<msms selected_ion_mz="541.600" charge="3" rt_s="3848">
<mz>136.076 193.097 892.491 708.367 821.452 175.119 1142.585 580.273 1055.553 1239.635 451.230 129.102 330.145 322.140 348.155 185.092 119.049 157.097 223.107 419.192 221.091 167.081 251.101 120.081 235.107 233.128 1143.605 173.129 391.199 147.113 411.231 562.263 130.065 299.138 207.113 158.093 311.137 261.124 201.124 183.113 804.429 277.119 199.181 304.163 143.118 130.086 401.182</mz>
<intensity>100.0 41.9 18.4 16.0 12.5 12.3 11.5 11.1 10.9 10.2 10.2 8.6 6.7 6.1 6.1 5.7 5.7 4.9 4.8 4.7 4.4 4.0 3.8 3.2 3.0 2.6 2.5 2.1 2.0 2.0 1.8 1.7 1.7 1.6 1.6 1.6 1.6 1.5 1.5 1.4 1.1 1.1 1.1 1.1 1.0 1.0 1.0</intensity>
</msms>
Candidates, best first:
1. GYYPSYALKEFER (confident, 99%)
Monoisotopic mass: 1621.7777 Da | Intensity explained: 90% | Bond coverage: 11 of 12 | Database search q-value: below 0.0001 | Protein match: Aryl-phospho-beta-D-glucosidase BglA (bglA, A0A0B6AGB6) | Residues: 273-285 | Protein's organism: Priestia megaterium | Measured neutral mass: 1621.778 Da | Order not shown by the fragments: G1-Y2
Matched peaks:
120.081 → immonium F
136.076 → immonium Y
157.097 → int PS-CO
158.093 → y1-NH3
167.081 → int PS-H2O
175.119 → y1
185.092 → int PS
193.097 → a2
207.113 → int YA-CO
221.091 → b2
223.107 → int SY-CO
233.128 → int YP-CO
235.107 → int YA
251.101 → int SY
261.124 → int YP
277.119 → int EF
304.163 → y2
322.140 → int SYA
330.145 → int YPS-H2O
348.155 → int YPS
411.231 → y6²⁺
419.192 → int PSYA
451.230 → y3
562.263 → y4-H2O
580.273 → y4
708.367 → y5
804.429 → y6-NH3
821.452 → y6
892.491 → y7
1055.553 → y8
1142.585 → y9
1239.635 → y10

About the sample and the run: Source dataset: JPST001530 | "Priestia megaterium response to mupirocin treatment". The analysed material came from Priestia megaterium NBRC 15308 = ATCC 14581. For digestion, trypsin was used. Which instrument? Q Exactive.